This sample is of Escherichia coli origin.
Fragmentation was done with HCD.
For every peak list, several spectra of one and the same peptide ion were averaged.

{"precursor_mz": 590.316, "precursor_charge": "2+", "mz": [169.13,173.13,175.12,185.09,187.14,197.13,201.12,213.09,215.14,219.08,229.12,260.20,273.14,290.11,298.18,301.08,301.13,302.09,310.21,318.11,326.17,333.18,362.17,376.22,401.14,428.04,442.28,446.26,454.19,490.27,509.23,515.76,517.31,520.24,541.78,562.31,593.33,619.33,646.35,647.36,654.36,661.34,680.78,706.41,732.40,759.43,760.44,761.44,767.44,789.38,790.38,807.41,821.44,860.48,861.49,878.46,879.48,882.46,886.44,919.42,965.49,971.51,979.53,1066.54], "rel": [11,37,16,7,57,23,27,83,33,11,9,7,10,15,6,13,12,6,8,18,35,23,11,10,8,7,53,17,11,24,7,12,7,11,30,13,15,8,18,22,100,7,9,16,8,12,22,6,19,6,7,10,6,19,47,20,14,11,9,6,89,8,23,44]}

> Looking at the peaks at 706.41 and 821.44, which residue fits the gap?
The difference is 115.03, which corresponds to aspartate (D), residue mass 115.03.

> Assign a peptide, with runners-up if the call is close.
ITSGDLFIGEK
Confidence: firm, 99%

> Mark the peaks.
y3	333.18
y4	446.26
y5	593.33
y6	706.41
y7	821.44
y8	878.46
y9	965.49
y10	1066.54
b2	215.14
b2-H2O	197.13
a2	187.14
y8 isotope	879.48

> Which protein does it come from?
Maltose/maltodextrin import ATP-binding protein MalK (malK, P68187), residues 55 to 65.